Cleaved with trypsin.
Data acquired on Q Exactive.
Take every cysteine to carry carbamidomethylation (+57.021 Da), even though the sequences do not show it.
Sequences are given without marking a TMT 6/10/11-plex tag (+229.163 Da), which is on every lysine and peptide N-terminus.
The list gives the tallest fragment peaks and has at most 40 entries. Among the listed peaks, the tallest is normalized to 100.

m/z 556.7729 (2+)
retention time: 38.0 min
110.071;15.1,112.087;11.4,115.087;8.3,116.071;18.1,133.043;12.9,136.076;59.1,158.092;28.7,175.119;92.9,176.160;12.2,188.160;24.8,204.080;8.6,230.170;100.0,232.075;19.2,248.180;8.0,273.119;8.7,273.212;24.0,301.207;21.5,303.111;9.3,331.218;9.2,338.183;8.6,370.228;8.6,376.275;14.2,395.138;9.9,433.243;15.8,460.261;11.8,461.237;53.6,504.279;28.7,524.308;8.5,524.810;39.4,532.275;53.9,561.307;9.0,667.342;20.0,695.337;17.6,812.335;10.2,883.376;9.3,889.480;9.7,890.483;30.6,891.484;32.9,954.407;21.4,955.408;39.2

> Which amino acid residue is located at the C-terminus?
Residue: arginine (R).

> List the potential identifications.
- ACAYQDR [99%]

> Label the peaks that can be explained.
- 230.170: intact tag
- 175.119: y1
- 136.076: Y immonium
- 532.275: b3
- 461.237: b2
- 158.092: y1-NH3
- 504.279: a3
- 273.212: a1
- 301.207: b1
- 667.342: a4
- 232.075: internal-CA
- 695.337: b4
- 433.243: a2
- 133.043: C(cam) immonium
- 112.087: R-NH3 immonium
- 812.335: y6
- 395.138: internal-CAY
- 273.119: y2-NH3
- 204.080: internal-CA-CO

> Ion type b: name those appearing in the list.
b1, b2, b3 and b4.